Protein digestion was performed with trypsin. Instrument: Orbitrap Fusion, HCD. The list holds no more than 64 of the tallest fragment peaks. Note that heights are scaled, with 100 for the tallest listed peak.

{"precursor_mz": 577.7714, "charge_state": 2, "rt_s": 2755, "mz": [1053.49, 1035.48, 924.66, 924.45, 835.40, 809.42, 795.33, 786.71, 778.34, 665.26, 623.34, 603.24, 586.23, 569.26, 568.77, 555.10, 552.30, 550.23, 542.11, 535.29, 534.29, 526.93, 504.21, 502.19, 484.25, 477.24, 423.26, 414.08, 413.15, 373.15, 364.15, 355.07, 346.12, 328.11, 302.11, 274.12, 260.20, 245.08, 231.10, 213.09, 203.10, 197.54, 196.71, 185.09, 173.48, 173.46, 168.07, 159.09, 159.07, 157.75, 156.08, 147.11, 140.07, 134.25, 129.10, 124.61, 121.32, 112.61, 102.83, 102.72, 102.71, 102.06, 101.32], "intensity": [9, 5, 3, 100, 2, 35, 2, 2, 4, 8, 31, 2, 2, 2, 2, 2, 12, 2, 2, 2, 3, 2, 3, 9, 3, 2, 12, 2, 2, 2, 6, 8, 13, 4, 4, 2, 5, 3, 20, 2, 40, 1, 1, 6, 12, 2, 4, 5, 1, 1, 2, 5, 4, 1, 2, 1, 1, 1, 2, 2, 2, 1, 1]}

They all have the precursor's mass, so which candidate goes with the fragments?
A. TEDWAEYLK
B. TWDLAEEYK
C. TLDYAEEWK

A.

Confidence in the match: 99%
What each peak is: 102.06 immonium E | 129.10 y1-H2O | 147.11 y1 | 159.09 immonium W | 203.10 a2 | 213.09 b2-H2O | 231.10 b2 | 245.08 internal ED | 260.20 y2 | 274.12 internal DW-CO | 302.11 internal DW | 328.11 b3-H2O | 346.12 b3 | 364.15 internal AEY | 373.15 internal DWA | 423.26 y3 | 477.24 internal AEYL | 502.19 internal EDWA | 534.29 y4-H2O | 552.30 y4 | 568.77 parent-H2O^2 | 569.26 parent-NH3^2 | 603.24 b5 | 623.34 y5 | 809.42 y6 | 924.45 y7 | 1035.48 y8-H2O | 1053.49 y8